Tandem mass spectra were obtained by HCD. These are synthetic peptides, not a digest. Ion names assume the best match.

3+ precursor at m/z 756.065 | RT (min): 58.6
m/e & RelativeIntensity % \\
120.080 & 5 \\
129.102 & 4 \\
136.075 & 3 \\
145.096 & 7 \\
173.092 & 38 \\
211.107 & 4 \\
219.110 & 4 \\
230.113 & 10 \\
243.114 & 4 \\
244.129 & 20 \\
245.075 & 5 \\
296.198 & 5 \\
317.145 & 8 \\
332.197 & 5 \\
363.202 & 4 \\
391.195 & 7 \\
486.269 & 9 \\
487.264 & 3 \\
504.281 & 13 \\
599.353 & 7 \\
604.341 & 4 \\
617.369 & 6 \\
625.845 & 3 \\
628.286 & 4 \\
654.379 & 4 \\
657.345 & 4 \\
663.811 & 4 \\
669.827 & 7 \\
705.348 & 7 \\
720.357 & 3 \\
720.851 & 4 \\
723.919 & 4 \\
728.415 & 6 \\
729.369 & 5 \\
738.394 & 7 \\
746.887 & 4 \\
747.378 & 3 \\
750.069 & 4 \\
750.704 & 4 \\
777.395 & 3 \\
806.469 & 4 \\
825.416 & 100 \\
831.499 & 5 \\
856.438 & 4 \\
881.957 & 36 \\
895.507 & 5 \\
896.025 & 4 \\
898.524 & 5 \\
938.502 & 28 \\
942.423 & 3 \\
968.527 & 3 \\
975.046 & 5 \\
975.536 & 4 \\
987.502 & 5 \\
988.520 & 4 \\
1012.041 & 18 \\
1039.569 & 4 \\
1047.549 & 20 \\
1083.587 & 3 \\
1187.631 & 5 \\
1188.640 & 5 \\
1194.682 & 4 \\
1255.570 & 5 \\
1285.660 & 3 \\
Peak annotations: 604.341 = y6 | 856.438 = y8 | 1255.570 = y11 | 628.286 = y11^2+ | 663.811 = y12^2+ | 720.357 = y13^2+ | 825.416 = y15^2+ | 881.957 = y16^2+ | 938.502 = y17^2+ | 1012.041 = y18^2+ | 1047.549 = y19^2+ | 173.092 = b2 | 244.129 = b3 | 391.195 = b4 | 504.281 = b5 | 617.369 = b6 | 486.269 = b5-H2O | 599.353 = b6-H2O | 145.096 = a2 | 363.202 = a4 | 750.069 = p-H2O^3+ | 332.197 = int AFL | 120.080 = Imm-F
Possible identities:
* TAAFLLPILAHMMHDGITASR: very strong, 99%
Modifications: none
Theoretical neutral mass: 2265.1762 Da
Intensity explained: 65%
Neutral mass: 2265.173 Da
Residues whose order the peaks leave open: T1-A2, P7-I8, H11-M13, H14-D15, G16-R21